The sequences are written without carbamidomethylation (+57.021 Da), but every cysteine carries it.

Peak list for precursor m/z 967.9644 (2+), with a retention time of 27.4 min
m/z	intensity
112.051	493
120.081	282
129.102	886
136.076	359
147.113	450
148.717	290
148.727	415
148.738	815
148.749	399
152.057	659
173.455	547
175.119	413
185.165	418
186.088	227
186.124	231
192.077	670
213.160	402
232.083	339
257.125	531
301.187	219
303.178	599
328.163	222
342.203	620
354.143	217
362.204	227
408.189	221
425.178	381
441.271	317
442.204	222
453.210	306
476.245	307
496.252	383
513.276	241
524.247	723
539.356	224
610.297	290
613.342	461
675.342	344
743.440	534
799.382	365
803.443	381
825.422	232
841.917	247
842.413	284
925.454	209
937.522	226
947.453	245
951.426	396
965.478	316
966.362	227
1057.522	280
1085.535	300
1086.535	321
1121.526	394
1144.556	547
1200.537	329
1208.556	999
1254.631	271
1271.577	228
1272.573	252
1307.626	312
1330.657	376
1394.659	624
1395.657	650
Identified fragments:
y1-H2O	129.102
y1	147.113
int AGG	186.088
b3	257.125
b4	328.163
y3	362.204
b6-NH3	425.178
b6	442.204
y4	476.245
b7-NH3	524.247
b8-H2O	610.297
y6	675.342
y8	951.426
y10-CH4SO	1057.522
y10	1121.526
y11-CH4SO	1144.556
y11	1208.556
y12	1307.626
y13-CH4SO	1330.657
y13	1394.659
y13 isotope	1395.657
Proposed sequence: AANAGGVSVSGLEM[+15.9949]AQNSQK [high, 99%]
Chemical formula: C77H131N25O31S; Calculated monoisotopic mass: 1933.9164 Da; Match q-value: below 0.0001; Order not shown by the fragments: A1-N3, G11-L12, E13-M14, A15-Q16, S18-Q19

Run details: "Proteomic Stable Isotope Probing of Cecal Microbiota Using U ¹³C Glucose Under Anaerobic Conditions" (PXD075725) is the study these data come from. Recorded for this sample: organism: mouse cecal microbiota; treatment: 100% U-13C glucose labelling; medium: deoxygenated M9 medium with 0.3 g/L sodium thioglycolate; setting: anaerobic incubation. For digestion, trypsin was used. Instrument and fragmentation method: Orbitrap Fusion Lumos, HCD.